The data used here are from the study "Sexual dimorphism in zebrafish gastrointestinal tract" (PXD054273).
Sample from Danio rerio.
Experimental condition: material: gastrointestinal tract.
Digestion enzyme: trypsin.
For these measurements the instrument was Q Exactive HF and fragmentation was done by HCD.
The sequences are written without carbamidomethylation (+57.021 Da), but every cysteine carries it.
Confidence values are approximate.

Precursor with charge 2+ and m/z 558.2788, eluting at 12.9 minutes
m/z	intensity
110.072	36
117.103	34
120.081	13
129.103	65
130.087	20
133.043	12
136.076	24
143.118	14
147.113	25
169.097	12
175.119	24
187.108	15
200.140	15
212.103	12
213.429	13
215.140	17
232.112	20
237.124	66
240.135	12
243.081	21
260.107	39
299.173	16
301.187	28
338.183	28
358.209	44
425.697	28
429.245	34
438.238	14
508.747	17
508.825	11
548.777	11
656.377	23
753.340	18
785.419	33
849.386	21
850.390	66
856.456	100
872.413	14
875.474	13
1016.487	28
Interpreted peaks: 147.113 = y1 +K | 301.187 = y3 +PG | 358.209 = y4 +G | 429.245 = y5 +A | 656.377 = y7 +NI | 785.419 = y8 +E | 856.456 = y9 +A | 1016.487 = y10 +C | 508.747 = y10^2 | 260.107 = b2 +VC | 129.103 = y1-18 | 130.087 = y1-17 | 187.108 = y2-17 | 232.112 = a2 | 212.103 = int. GPG | 299.173 = int. NIA | 133.043 = imm(C(cam))
Sequences that fit:
1. VCAENIAGPGK (99%)
Molecular formula: C46H78N14O16S; Theoretical neutral mass: 1114.5441 Da; Precursor error: -0.9 ppm; Share of listed intensity explained: 50%; Source protein: Titin isoform X1 (ttn.2, A0AC58GHF7); Neutral mass: 1114.543 Da